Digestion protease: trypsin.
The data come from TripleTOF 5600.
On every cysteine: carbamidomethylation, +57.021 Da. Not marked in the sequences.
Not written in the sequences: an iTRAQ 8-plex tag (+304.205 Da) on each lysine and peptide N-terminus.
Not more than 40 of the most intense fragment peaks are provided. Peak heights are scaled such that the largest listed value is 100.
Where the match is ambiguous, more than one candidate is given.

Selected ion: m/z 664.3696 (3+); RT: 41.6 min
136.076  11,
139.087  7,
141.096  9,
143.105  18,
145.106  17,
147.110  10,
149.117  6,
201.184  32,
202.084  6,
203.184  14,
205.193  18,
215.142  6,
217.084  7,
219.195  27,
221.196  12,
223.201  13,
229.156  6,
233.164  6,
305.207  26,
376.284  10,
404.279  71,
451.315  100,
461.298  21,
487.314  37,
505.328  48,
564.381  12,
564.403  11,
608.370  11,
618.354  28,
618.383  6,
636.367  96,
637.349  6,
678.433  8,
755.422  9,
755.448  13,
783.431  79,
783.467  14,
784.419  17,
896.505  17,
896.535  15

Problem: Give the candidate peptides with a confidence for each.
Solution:
  VTMFLTDSNNIK	confident

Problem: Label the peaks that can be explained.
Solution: y_1 (451.315), y_2 (564.403), y_3 (678.433), b_1 (404.279), b_2 (505.328), b_3 (636.367), b_4 (783.431), b_5 (896.535), b_2-H2O (487.314), b_3-H2O (618.354), a_1 (376.284), a_3 (608.370)

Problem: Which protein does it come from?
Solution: Lysine--tRNA ligase (KARS1, A0ABI7W7T6), residues 582 to 593.